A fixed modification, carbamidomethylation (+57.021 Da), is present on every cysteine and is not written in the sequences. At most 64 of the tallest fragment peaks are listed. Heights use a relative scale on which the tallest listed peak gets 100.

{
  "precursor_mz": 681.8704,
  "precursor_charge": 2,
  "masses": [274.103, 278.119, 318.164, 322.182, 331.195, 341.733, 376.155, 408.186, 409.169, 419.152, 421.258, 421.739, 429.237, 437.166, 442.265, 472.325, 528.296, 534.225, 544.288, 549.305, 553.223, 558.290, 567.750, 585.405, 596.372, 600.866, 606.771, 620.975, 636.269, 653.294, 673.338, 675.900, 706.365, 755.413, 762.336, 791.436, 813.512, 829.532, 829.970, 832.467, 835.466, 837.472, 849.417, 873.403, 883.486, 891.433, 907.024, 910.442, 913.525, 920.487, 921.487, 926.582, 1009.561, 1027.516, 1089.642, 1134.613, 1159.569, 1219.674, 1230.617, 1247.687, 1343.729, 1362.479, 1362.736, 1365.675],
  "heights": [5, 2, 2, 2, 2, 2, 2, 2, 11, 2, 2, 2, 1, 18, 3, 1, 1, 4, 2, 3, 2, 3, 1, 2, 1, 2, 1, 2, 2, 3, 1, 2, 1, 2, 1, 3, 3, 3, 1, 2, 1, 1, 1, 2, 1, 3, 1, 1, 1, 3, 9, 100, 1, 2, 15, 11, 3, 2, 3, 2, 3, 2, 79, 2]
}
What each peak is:
y3 +IK[Propionyl]R	472.33
y4 +L	585.41
y5^2+ +P	341.73
y6 +F	829.53
y7 +P	926.58
y8 +Y	1089.64
b3 +SGE	274.10
b4 +Y	437.17
b5 +P	534.23
b8 +FPL	891.43
b4-H2O	419.15
b8-H2O	873.40
a4	409.17
p	1362.74
Shortlist: {"SGEYPFPLIK[Propionyl]R": 0.90}
Modified residues: propionylation on K10; Chemical formula: C65H99N15O17; Calculated monoisotopic mass: 1361.7343 Da; Error: -5.9 ppm; Backbone bonds with an ion: 6 of 10; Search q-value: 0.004; Observed mass: 1361.726 Da; Order taken from the database: S1-E3, I9-R11

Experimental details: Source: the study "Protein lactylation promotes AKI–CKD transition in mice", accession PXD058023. Sample from Mus musculus. Sample details: material: kidney. The protease here was trypsin. For these measurements the instrument was timsTOF Pro. These are deconvoluted peaks, so an ion of higher charge, the precursor included, can appear at its 1+ m/z.